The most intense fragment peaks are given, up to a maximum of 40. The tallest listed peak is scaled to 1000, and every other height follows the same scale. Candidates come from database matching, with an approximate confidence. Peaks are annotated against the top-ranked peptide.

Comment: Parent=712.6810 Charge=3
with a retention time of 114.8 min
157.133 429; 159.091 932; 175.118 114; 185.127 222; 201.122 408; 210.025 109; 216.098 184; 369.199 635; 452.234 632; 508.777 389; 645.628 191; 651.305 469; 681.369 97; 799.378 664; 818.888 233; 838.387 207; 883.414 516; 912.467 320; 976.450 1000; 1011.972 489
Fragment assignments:
175.12,y1 +R
369.20,y3 +GH
799.38,y7
912.47,y8 +I
681.37,y12++
818.89,y14++ +C[Carbamidomethyl]D
883.41,y15++ +E
976.45,y16++ +W
651.31,y16+++
1011.97,y17++ +A
185.13,b2 +IA
157.13,a2
201.12,internal-IS
159.09,imm W
Candidates: {"IAWEC[Carbamidomethyl]DHALKISEVDGHR": "secure, 99%"}
Modifications: carbamidomethylation on C5
Precursor mass error: -0.3 ppm
Matched intensity: 79%
Bond coverage: 9 of 17
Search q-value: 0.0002
Neutral mass: 2135.021 Da

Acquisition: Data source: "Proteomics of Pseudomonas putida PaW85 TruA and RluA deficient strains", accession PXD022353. The sample is from Pseudomonas putida KT2440. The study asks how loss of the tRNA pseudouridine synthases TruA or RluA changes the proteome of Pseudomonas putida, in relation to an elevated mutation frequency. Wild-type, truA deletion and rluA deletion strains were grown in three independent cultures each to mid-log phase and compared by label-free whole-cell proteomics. Experimental condition: strain: PaW85 (KT2440 isogenic); material: whole cells; genotype: rluA deletion; medium: M9 glucose + casamino acids; time: mid-log phase. The digestion used trypsin. Instrument for these spectra: LTQ Orbitrap XL.